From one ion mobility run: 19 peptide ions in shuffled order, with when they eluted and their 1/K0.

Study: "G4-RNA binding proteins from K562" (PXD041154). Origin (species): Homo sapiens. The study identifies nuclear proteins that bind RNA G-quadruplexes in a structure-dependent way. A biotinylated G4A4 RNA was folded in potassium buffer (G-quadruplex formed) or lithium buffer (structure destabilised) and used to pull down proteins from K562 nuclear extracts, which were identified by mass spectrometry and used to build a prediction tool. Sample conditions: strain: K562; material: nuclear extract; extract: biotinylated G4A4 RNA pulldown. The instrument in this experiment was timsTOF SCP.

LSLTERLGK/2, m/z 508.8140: 18.2 min, 1/K0 0.860
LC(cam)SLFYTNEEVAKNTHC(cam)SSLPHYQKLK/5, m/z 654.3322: 22.4 min, 1/K0 0.940
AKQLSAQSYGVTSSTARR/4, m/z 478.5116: 12.5 min, 1/K0 0.801
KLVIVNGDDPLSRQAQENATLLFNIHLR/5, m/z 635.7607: 37.0 min, 1/K0 0.915
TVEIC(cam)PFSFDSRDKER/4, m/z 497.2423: 24.6 min, 1/K0 0.773
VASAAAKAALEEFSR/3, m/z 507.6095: 25.3 min, 1/K0 0.824
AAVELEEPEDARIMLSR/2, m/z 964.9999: 28.4 min, 1/K0 1.157
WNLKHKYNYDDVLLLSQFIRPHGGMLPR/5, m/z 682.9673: 35.4 min, 1/K0 0.971
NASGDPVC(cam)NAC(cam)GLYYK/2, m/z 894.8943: 22.0 min, 1/K0 1.064
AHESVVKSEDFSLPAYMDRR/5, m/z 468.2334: 23.3 min, 1/K0 0.791
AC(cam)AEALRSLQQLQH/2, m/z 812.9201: 22.5 min, 1/K0 1.073
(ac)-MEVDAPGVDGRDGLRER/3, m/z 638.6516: 21.9 min, 1/K0 0.863
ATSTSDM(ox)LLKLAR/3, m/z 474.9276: 22.3 min, 1/K0 0.805
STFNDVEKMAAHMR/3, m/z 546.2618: 26.1 min, 1/K0 0.796
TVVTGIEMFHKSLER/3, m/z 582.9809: 26.2 min, 1/K0 0.840
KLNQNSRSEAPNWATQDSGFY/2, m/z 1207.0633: 24.6 min, 1/K0 1.222
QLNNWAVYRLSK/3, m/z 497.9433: 24.9 min, 1/K0 0.770
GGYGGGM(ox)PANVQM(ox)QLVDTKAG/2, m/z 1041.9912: 20.7 min, 1/K0 1.127
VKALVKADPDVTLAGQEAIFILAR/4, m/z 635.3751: 37.2 min, 1/K0 0.925